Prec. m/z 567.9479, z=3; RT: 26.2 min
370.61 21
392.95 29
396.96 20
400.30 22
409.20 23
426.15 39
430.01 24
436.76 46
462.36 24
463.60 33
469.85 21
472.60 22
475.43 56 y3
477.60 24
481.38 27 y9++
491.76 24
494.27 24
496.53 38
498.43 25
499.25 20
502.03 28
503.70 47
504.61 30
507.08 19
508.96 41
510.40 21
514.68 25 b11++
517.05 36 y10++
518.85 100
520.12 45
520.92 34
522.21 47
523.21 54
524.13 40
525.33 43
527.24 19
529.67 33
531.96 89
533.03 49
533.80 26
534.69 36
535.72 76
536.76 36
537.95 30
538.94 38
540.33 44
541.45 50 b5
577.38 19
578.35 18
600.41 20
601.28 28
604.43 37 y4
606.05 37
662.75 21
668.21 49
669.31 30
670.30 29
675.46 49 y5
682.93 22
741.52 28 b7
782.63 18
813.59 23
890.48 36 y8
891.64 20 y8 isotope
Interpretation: AREAIEAAGGTAEYHR [very high, 99%]
Mods: none | Error: -0.7 ppm | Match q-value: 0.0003 | Protein: Translation initiation factor 2 subunit alpha (eif2a, A0A558G7Y3) | Organism: Haloferax volcanii | Neutral mass: 1700.822 Da | Stretches of unproven order: A1-I5, G9-T11, Y14-R16

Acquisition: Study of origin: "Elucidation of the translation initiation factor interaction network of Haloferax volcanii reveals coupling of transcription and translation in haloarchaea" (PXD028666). The sample material stems from Haloferax volcanii. Nickel-chelating Sepharose affinity eluates dialyzed, trypsin digested, C18 desalted; nanoLC on 50 cm C18 column, Orbitrap Velos Pro, data-dependent CID or HCD MS/MS; Proteome Discoverer SEQUEST search. Proteins were subjected to digestion with trypsin. Mass spectrometer: LTQ Orbitrap Velos. Fragmentation method: CID. Fragment m/z values are accurate only to about 0.5.